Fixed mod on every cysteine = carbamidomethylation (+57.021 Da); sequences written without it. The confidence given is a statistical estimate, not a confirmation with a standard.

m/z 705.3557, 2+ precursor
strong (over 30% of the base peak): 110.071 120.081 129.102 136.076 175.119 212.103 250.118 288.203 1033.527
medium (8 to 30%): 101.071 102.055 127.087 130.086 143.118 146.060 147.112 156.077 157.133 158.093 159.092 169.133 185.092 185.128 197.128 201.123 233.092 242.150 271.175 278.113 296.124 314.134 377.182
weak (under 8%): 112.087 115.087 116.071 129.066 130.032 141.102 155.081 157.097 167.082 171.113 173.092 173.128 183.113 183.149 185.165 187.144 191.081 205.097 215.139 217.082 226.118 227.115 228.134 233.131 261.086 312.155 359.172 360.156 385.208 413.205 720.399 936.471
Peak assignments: y1+ +R 175.12, y2+ +I 288.20, y6+ 720.40, y8+ +SE 936.47, y9+ +P 1033.53, b2+ +NY 278.11, b3+ +V 377.18, y1-NH3+ 158.09, y2-NH3+ 271.18, b2-NH3+ 261.09, b3-H2O+ 359.17, b3-NH3+ 360.16, a2+ 250.12, internal VA-CO 143.12, internal PS-CO 157.10, internal PS-H2O 167.08, internal VP-CO 169.13, internal VA 171.11, internal PS 185.09, internal VP 197.13, internal SE 217.08, internal PSE-H2O 296.12, internal PSE 314.13, internal VPSE 413.21, Imm-E 102.06, Imm-R-NH3 112.09, Imm-F 120.08, Imm-Y 136.08
Top hit: NYVPSEVAFDIR
Est. probability: 99%
Modifications: none | Calculated monoisotopic mass: 1408.6987 Da | Matched intensity: 63% | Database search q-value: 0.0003 | Measured neutral mass: 1408.697 Da | Residues the ladder does not order: N1-Y2, S5-E6, V7-D10

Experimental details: The digest was prepared with trypsin. The fragments were produced by HCD.